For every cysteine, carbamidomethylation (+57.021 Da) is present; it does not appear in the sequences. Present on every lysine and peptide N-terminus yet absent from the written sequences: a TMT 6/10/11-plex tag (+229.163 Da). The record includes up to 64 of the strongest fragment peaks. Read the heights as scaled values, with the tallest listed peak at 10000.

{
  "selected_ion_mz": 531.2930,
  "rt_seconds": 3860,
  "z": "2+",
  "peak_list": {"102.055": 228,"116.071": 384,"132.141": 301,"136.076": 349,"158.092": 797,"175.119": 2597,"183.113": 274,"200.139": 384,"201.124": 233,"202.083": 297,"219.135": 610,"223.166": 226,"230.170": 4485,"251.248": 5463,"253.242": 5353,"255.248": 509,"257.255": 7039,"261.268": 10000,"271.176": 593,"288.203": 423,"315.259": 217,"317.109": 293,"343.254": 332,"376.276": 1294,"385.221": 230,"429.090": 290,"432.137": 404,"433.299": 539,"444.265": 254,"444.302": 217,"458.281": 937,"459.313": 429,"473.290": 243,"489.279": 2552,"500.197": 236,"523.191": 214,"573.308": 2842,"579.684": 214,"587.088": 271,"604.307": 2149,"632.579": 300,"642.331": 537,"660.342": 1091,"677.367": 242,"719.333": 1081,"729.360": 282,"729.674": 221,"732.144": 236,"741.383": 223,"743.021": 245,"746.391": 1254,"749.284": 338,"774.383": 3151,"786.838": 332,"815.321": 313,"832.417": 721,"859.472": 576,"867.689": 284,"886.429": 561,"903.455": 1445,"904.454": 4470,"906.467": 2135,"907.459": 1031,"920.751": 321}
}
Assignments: y1+ = 175.119, y2+ = 288.203, y4+ = 489.279, y5+ = 604.307, y6+ = 719.333, b1+ = 343.254, b2+ = 458.281, b3+ = 573.308, b4+ = 660.342, b5+ = 774.383, y1-NH3+ = 158.092, y2-NH3+ = 271.176, y3-NH3+ = 385.221, b4-H2O+ = 642.331, a1+ = 315.259, a5+ = 746.391, int(DSN) = 317.109, int(DDSN) = 432.137, whole tag = 230.170
Shortlist:
  IDDSNIR (99%)
Mods: only the fixed ones; Calculated mass: 1060.5716 Da; Matched intensity: 34%; Cleavages seen: 6 of 6; Order not fixed by the main ion series: none

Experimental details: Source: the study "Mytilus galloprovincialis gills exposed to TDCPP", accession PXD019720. Sample origin: Mytilus galloprovincialis. The protease used was trypsin. Spectrometer: LTQ Orbitrap Elite.